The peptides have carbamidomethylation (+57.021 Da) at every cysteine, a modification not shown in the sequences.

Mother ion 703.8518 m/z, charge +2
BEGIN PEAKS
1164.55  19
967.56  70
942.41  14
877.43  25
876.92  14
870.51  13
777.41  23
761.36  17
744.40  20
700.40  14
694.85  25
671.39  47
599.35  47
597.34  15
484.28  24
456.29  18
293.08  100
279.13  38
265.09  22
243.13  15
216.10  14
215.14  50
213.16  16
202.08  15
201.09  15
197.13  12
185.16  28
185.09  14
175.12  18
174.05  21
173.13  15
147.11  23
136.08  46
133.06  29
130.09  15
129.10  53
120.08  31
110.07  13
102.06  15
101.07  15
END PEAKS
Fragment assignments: 147.11 -> y1+ +K, 597.34 -> y5+, 744.40 -> y6+ +F, 1164.55 -> y9+ +YEQ, 243.13 -> b2+ +EI, 129.10 -> y1-H2O+, 130.09 -> y1-NH3+, 102.06 -> a1+, 215.14 -> a2+, 694.85 -> precursor-H2O++, 101.07 -> Q immonium, 110.07 -> H immonium, 120.08 -> F immonium, 136.08 -> Y immonium
First choice: EIYEQFAHELK
Assignment confidence: highly likely, 90%
Not ruled out: -
Mods: none
Elemental formula: C65H95N15O20
Calculated monoisotopic mass: 1405.6878 Da
Matched intensity: 34%
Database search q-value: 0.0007
Protein match: E3 ubiquitin-protein ligase MAG2 (MAG2, Q06436)
Location: 499-509
Precursor neutral mass: 1405.689 Da

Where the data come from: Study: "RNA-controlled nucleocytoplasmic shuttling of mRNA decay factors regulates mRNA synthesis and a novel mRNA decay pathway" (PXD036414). Origin (species): Saccharomyces cerevisiae. Sample details: treatment: anti-FLAG pull-down (bait Xrn1-FLAG); extract: SDS-PAGE in-gel tryptic digest. The enzyme used for digestion was trypsin. Tandem mass spectra were obtained on Q Exactive by means of HCD fragmentation.